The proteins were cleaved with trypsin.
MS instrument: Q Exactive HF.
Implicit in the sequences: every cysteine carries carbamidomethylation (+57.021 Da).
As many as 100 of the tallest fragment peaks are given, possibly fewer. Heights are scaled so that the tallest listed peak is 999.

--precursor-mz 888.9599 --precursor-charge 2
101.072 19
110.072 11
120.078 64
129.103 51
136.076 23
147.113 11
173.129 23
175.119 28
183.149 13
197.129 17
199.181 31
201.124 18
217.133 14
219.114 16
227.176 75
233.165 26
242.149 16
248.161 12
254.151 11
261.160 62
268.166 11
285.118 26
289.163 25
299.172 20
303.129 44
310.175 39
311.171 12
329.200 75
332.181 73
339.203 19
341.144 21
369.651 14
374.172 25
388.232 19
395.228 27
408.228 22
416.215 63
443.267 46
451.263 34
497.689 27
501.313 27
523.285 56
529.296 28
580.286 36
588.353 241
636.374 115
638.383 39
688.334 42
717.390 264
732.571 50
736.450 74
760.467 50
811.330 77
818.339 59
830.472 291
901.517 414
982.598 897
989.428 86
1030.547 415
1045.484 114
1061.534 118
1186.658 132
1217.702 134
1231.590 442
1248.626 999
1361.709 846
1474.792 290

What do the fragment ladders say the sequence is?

The uncharged mass of the precursor at m/z 888.9599 (2+) is 1775.905 Da.

Series: y; read from: C-terminus; start: water plus a proton (19.018):
y1 175.119: +156.101 = R
y2 289.163: +114.044 = N
y3 388.232: +99.069 = V
y4 501.313: +113.081 = L/I
y5 588.353: +87.040 = S
y6 717.390: +129.037 = E
y7 830.472: +113.082 = L/I
y8 901.517: +71.045 = A
y9 1030.547: +129.030 = E
y ion 1248.626: +218.079 = possibly A + M(+15.99), or M + S (order not shown)
y ion 1361.709: +113.083 = L/I
y ion 1474.792: +113.083 = L/I
Step from the final y ion to the whole peptide (MH+): 302.12 = a gap, not read here

b series read N-terminus first; origin at a proton (1.007):
b ion 303.129: +302.122 = a gap, not read here
b ion 416.215: +113.086 = L/I
b ion 529.296: +113.081 = L/I

Reading, N- to C-terminus: <302.122>LL<218.079>EALESLVNR (unresolved stretches are given as masses). Each L may be isoleucine.

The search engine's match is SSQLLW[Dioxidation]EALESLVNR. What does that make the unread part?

- SSQ: calculated 302.123, observed 302.122
- W[Dioxidation]: calculated 218.069, observed 218.079
The peptide's calculated mass is 1775.905 Da.

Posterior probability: 90%
Identified fragments: 101.07 (imm(Q)), 173.13 (internal SL-28), 175.12 (y1), 199.18 (internal LL-28), 201.12 (internal SL), 227.18 (internal LL), 242.15 (internal QL), 285.12 (b3-18), 289.16 (y2), 303.13 (b3), 388.23 (y3), 416.22 (b4), 451.26 (y8^2), 501.31 (y4), 529.30 (b5), 588.35 (y5), 717.39 (y6), 830.47 (y7), 901.52 (y8), 1030.55 (y9), 1231.59 (y10-17), 1248.63 (y10), 1361.71 (y11), 1474.79 (y12)